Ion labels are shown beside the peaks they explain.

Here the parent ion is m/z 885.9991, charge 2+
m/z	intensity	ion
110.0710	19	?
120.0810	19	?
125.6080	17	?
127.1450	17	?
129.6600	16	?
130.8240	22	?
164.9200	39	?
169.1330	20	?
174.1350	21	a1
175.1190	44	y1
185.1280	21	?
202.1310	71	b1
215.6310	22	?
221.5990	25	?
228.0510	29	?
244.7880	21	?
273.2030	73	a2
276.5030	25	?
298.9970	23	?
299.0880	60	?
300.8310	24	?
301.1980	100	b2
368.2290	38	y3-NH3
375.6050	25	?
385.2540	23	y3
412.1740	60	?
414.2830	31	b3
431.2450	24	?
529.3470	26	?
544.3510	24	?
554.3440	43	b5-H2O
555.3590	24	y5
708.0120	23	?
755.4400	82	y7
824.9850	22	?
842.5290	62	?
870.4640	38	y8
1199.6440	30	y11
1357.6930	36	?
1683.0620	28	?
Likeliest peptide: (itraq4)-GVIGTMVVN(deam)AEGIPIR
Chance of being right: 99%
Modifications: an iTRAQ 4-plex tag on the N-terminus and deamidation on N9; Elemental formula: C75[13C]3H135N20[15N]O23S; Theoretical neutral mass: 1769.9831 Da; Error: +0.3 ppm; Bonds covered: 9 of 15; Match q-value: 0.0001; Protein: Dynein light chain roadblock-type 2 (Dynlrb2, Q9DAJ5); Species: Mus musculus

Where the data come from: Sample origin: Mus musculus. Experimental condition: material: sperm; itraq mix: Cmtm4 knockout and wild type. Protease: trypsin. The experiment used Q Exactive as its mass spectrometer.